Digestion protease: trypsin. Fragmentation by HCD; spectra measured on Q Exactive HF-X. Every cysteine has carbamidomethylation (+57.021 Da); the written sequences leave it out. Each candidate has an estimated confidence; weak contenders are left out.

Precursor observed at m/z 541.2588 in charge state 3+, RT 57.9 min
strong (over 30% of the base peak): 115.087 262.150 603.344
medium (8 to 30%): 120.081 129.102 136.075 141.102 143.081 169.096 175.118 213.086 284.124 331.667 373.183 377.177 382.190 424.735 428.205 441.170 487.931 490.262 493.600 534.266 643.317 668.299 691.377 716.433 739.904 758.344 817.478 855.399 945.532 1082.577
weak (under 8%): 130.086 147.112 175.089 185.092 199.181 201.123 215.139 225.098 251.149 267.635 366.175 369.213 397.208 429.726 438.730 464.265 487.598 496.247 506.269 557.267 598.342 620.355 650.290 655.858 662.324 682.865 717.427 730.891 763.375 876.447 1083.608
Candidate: SHTDVQVPDFSAYR
How sure: 99%
PTMs: none
Monoisotopic mass: 1620.7532 Da
Precursor error: +0.8 ppm
Share of listed intensity explained: 18%
Backbone bonds with an ion: 8 of 13
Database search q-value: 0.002
Peptide ends: one end was not made by the enzyme
Stretches of unproven order: S1-H2, T3-D4, V5-Q6, S11-Y13
Fragment ions:
m/z 120.081: F immonium
m/z 136.075: Y immonium
m/z 175.118: y1
m/z 225.098: b2
m/z 428.205: y7^2
m/z 441.170: b4
m/z 496.247: y4
m/z 643.317: y5
m/z 650.290: b6-H2O
m/z 668.299: b6
m/z 758.344: y6
m/z 855.399: y7